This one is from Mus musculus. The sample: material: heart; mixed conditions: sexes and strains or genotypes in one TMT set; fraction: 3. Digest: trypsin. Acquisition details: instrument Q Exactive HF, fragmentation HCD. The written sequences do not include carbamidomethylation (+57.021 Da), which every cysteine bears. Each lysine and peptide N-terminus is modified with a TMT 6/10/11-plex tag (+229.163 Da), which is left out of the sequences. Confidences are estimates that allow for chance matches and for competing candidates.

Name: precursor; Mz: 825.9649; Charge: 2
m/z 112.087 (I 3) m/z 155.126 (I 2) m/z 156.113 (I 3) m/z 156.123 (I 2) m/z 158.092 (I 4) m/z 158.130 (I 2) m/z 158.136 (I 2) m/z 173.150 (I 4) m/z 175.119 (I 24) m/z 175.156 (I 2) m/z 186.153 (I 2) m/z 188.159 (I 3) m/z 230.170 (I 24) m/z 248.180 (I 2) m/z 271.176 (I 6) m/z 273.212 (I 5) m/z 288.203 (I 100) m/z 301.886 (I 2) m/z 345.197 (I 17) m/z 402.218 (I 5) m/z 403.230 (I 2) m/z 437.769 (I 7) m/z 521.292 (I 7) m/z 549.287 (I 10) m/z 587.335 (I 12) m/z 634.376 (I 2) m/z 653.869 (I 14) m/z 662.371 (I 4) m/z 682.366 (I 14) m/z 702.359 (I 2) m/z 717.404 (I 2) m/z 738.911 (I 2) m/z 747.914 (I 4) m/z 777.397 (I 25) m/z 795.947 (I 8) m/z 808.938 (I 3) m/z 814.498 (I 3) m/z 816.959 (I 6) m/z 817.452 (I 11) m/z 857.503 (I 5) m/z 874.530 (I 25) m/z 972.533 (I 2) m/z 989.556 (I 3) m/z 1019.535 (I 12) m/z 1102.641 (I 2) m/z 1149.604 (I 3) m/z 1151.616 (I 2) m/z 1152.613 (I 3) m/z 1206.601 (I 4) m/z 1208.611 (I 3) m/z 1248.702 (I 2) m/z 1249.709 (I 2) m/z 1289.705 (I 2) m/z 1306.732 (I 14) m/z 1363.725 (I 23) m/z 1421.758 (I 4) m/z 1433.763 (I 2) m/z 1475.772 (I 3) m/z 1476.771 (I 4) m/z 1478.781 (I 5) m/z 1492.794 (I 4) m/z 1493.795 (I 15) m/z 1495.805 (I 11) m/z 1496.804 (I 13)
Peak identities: 175.119 y1, 288.203 y2, 403.230 y3, 874.530 y5, 437.769 y5²⁺, 989.556 y6, 1102.641 y7, 1249.709 y8, 1306.732 y9, 653.869 y9²⁺, 345.197 b1, 402.218 b2, 549.287 b3, 662.371 b4, 777.397 b5, 1248.702 b7, 1363.725 b8, 682.366 b8²⁺, 738.911 b9²⁺, 158.092 y1-NH3, 271.176 y2-NH3, 857.503 y5-NH3, 972.533 y6-NH3, 1289.705 y9-NH3, 521.292 a3, 634.376 a4, 816.959 parent-H2O²⁺, 817.452 parent-NH3²⁺, 587.335 int(DKN), 702.359 int(DKND), 112.087 imm(R-NH3), 230.170 whole tag
Candidate sequences:
1. DGFIDKNDLR (0.99)
Monoisotopic mass: 1649.9143 Da; Cleavages seen: 8 of 9; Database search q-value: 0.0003; Protein match: Myosin regulatory light chain 2, ventricular/cardiac muscle isoform (Myl2, P51667); Residues: 41-50; Species: Mus musculus